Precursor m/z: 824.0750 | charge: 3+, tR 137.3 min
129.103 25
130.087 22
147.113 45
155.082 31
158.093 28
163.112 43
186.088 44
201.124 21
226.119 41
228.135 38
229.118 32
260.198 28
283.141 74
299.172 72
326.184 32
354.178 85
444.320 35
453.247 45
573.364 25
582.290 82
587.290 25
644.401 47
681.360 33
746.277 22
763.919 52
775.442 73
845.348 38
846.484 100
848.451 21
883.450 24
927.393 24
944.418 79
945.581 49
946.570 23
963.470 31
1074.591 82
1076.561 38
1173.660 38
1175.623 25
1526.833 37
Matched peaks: 147.113 [y1], 260.198 [y2], 444.320 [y4], 573.364 [y5], 644.401 [y6], 775.442 [y7], 846.484 [y8], 1074.591 [y10], 1173.660 [y11], 1526.833 [y16], 763.919 [y16++], 186.088 [b2], 299.172 [b3], 746.277 [b7], 845.348 [b8], 944.418 [b9], 129.103 [y1-H2O], 130.087 [y1-NH3], 927.393 [b9-NH3], 158.093 [a2], 155.082 [internal PG], 201.124 [internal ID-CO], 226.119 [internal PGA], 228.135 [internal GAV], 229.118 [internal ID], 283.141 [internal PGAG], 354.178 [internal PGAGA], 453.247 [internal PGAGAV]
Candidate: NAIDDGC[Carbamidomethyl]VVPGAGAVEVAMAEALIK, fairly confident
PTMs: carbamidomethylation on C7
Bonds covered: 14 of 24
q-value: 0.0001
From protein: T-complex protein 1 subunit zeta (CCT6A, P40227)
Observed mass: 2469.203 Da

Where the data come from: Origin (species): Homo sapiens. Experimental condition: strain: Huh7.5; material: hepatoma cells; treatment: transfected with eYFP-ATZ; extract: GFP-Trap pull-down of eYFP-ATZ. The proteins had been digested by trypsin. Fragmentation | HCD.